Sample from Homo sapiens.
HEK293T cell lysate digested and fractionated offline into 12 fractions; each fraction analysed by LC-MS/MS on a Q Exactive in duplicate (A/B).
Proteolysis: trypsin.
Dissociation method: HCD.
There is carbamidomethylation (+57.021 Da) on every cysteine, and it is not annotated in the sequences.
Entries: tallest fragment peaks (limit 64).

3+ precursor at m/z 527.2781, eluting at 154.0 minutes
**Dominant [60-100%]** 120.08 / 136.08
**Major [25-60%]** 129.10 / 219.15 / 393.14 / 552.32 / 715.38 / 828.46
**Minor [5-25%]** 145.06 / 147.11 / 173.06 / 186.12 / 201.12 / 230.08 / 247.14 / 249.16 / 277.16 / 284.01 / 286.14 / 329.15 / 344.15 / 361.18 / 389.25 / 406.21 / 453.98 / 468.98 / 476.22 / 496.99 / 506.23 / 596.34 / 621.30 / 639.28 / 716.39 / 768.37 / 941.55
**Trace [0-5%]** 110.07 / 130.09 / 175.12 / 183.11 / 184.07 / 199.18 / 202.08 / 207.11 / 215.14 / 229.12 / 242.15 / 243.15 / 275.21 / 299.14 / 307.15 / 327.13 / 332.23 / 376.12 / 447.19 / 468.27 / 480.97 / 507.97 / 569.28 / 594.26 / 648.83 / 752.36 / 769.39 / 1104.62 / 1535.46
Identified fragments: 120.08 [immonium F], 136.08 [immonium Y], 219.15 [a2], 715.38 [y6], 129.10 [y1-H2O], 828.46 [y7], 552.32 [y5], 393.14 [internal NDY], 389.25 [y4], 230.08 [internal ND], 247.14 [b2], 941.55 [y8], 249.16 [internal YI-CO], 147.11 [y1], 406.21 [internal YGGK], 639.28 [b5], 476.22 [b4], 186.12 [internal GK], 506.23 [internal NDYI], 329.15 [internal VND], 361.18 [b3], 277.16 [internal YI], 299.14 [internal YY-CO], 332.23 [y3], 243.15 [internal GGK], 202.08 [internal ND-CO], 1104.62 [y9], 130.09 [y1-NH3], 275.21 [y2], 327.13 [internal YY], 752.36 [b6]
Likeliest peptide: FVNDYILYYGGKK (near certain, 99%)
Mods: none | Formula: C77H110N16O20 | Theoretical neutral mass: 1578.8082 Da | Precursor error: +2.7 ppm | Share of listed intensity explained: 77% | Bonds covered: 11 of 12 | From protein: Protein FRA10AC1 (FRA10AC1, Q70Z53) | Taxon: Homo sapiens | Neutral mass: 1578.812 Da | Order not shown by the fragments: F1-V2